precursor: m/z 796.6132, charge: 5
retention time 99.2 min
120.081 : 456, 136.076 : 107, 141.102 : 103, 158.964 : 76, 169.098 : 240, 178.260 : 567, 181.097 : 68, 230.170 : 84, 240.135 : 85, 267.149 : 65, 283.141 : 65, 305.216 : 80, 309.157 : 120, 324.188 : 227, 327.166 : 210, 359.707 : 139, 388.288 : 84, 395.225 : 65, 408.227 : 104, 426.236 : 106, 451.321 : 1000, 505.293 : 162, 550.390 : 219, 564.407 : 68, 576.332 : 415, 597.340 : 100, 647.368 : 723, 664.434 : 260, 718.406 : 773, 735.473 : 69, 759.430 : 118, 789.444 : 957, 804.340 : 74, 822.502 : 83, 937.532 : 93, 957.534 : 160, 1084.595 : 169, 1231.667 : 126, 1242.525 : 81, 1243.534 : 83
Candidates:
- [TMTpro]-AEAAAAPAPAAGP[Oxidation]GQMSFTFASPTQVFFDSANVK[TMTpro] 50%
- [TMTpro]-AEAAAAPAPAAGPGQM[Oxidation]SFTFASPTQVFFDSANVK[TMTpro] 30%
- other 20%
These differ only in where the modification sits.
Fragment assignments (best match): imm. F at 120.08 | internal AP-CO at 141.10 | internal AP at 169.10 | internal AAP at 240.14 | whole tag at 305.22 | internal PTQ-H2O at 309.16 | internal PTQ at 327.17 | internal PAPAA at 408.23 | internal PTQV at 426.24 | y1 at 451.32 | b2 at 505.29 | y2 at 550.39 | b3 at 576.33 | b4 at 647.37 | y3 at 664.43 | b5 at 718.41 | y4 at 735.47 | b6 at 789.44 | y5 at 822.50 | y6 at 937.53 | b8 at 957.53 | y7 at 1084.60 | y8 at 1231.67

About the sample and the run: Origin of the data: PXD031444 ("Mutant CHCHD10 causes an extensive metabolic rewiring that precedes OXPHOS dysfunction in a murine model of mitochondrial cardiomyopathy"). This sample is of Mus musculus origin. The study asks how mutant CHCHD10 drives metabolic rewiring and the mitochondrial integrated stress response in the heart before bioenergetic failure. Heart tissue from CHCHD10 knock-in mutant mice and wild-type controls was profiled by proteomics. The sample: material: heart. Digest: trypsin. Instrument: Orbitrap Fusion Lumos, HCD.